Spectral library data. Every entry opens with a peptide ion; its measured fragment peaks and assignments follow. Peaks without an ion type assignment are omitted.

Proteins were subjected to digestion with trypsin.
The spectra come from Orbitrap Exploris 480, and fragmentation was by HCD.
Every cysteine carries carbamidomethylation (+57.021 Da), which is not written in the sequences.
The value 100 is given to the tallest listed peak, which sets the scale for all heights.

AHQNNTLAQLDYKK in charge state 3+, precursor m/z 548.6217
101.071	20	immonium Q
110.071	22	immonium H
129.102	65	y1-H2O+
130.086	15	y1-NH3+
136.076	45	immonium Y
147.113	30	y1+
200.102	16	internal-AQ
209.103	34	b2+
275.208	12	y2+
283.127	10	b5++
292.165	12	internal-YK
324.646	31	b6-H2O++
333.651	44	b6++
337.160	10	b3+
381.187	10	b7-H2O++
388.718	8	y6-H2O++
389.214	11	y6-NH3++
390.189	9	b7++
433.243	10	y7++
438.270	23	y3+
553.297	25	y4+
565.246	24	b5+
648.281	31	b6-H2O+
666.295	41	b6+
709.871	10	y12-NH3++
777.411	25	y6-NH3+
779.377	21	b7+
794.440	36	y6+
850.414	16	b8+
865.477	100	y7+
978.562	19	y8+
Conf.: 0.99